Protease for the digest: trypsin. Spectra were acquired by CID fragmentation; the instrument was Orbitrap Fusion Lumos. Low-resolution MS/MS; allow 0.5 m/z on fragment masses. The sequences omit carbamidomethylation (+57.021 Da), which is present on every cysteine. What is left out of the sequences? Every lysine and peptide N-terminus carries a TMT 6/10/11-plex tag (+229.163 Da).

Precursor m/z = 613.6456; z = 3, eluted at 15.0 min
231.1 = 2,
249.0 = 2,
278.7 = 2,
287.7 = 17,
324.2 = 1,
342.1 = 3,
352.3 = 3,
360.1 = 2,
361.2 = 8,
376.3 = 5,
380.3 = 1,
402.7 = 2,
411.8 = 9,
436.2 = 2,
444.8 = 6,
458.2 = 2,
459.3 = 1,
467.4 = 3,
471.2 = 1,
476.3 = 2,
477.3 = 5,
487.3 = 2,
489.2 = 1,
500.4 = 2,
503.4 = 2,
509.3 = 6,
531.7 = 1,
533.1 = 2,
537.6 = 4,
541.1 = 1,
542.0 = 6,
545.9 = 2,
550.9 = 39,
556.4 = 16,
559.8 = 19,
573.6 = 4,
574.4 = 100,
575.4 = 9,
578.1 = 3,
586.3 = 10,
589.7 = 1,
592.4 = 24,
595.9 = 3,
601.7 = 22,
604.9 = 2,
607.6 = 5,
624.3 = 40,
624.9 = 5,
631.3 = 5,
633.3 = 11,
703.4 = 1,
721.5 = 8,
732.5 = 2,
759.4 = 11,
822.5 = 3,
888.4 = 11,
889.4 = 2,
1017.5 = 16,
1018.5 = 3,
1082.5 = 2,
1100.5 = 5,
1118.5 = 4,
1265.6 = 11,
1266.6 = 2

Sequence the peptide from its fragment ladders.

In neutral form, the 3+ precursor at m/z 613.6456 has a mass of 1837.915 Da.

y series, read from the C-terminus, starting from water plus a proton (19.018):
y1 376.3: +357.3 = K(+229.16)
y2 477.3: +101.0 = T
y3 574.4: +97.1 = P
y4 721.5: +147.1 = perhaps F, or M(+15.99)
y5 822.5: +101.0 = T
Interval from the last y ion to the full peptide (MH+): 1016.4 = unidentified residues

b ladder as read from the N-terminus, with a proton (1.007) as the base:
b? 631.3: +630.3 = unidentified residues
b? 759.4: +128.1 = Q
b? 888.4: +129.0 = E
b? 1017.5: +129.1 = E
b? 1118.5: +101.0 = T
b? 1265.6: +147.1 = perhaps F, or M(+15.99)
From the end of the b ladder to the whole peptide (MH+, less water): 555.3 = unidentified residues

So far the sequence reads (630.3 Da)QEET(147.1 Da)PTK, with masses in place of the unread parts.

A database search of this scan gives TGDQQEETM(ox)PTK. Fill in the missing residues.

(tmt)-TGDQ accounts for the 630.3 gap (calc. 630.318).
M(ox) accounts for the 147.1 gap (calc. 147.035).
Whole peptide: calculated 1837.913 Da, measured 1837.915.

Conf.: 99%
Fragment ions: y3++ 287.7, y4++ 361.2, y1 376.3, y5++ 411.8, b6++ 444.8, y6-H2O++ 467.4, y2 477.3, b7++ 509.3, b8-H2O++ 550.9, y3-H2O 556.4, b8++ 559.8, y3 574.4, y3 isotope 575.4, y8-H2O++ 595.9, y8++ 604.9, b9-H2O++ 624.3, b4 631.3, b9++ 633.3, y4 721.5, b5 759.4, y5 822.5, b6 888.4, b6 isotope 889.4, b7 1017.5, b7 isotope 1018.5, b8-H2O 1100.5, b8 1118.5, b9 1265.6, b9 isotope 1266.6